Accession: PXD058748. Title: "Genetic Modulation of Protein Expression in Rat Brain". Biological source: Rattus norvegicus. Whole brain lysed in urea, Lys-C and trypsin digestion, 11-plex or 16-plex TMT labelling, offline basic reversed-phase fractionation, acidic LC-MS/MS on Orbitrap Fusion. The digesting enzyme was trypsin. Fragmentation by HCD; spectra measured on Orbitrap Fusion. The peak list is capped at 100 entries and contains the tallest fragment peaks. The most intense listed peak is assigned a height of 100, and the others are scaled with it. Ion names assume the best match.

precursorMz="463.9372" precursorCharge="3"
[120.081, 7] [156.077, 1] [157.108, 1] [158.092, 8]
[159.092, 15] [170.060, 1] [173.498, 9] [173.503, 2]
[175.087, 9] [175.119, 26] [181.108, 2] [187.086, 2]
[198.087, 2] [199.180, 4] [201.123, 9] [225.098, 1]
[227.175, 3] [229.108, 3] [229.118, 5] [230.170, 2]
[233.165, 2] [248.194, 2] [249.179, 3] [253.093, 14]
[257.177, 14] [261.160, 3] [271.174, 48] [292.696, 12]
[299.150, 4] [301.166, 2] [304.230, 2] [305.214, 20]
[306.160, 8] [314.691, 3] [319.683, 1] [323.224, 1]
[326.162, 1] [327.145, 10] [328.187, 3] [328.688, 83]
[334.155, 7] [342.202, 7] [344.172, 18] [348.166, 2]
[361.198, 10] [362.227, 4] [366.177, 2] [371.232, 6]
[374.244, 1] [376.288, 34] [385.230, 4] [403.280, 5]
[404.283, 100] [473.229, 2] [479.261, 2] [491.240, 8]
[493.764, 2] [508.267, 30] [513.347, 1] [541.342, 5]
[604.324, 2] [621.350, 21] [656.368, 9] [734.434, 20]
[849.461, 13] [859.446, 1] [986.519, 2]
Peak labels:
mz,ion
175.119,y_1
361.198,y_2
508.267,y_3
621.350,y_4
734.434,y_5
849.461,y_6
986.519,y_7
493.764,y_7^2
404.283,b_1
541.342,b_2
271.174,b_2^2
656.368,b_3
328.688,b_3^2
385.230,b_4^2
157.108,y_1-H2O
158.092,y_1-NH3
344.172,y_2-NH3
491.240,y_3-NH3
604.324,y_4-NH3
319.683,b_3-H2O^2
376.288,a_1
513.347,a_2
199.180,int(LI-CO)
201.123,int(DL-CO)
225.098,int(HD-CO)
227.175,int(LI)
229.118,int(DL)
233.165,int(IF-CO)
253.093,int(HD)
261.160,int(IF)
306.160,int(FW-CO)
334.155,int(FW)
342.202,int(DLI)
366.177,int(HDL)
374.244,int(LIF)
479.261,int(HDLI)
120.081,imm. F
159.092,imm. W
305.214,whole tag
Sequence: (tmtpro)-VHDLIFWR
Assignment confidence: 99%
PTMs: a TMTpro tag on the N-terminus
Elemental formula: C61[13C]7H101N15[15N]2O14
Calculated monoisotopic mass: 1388.7889 Da
Precursor mass error: +0.6 ppm
Explained intensity: 84%
Observed mass: 1388.790 Da
Stretches of unproven order: none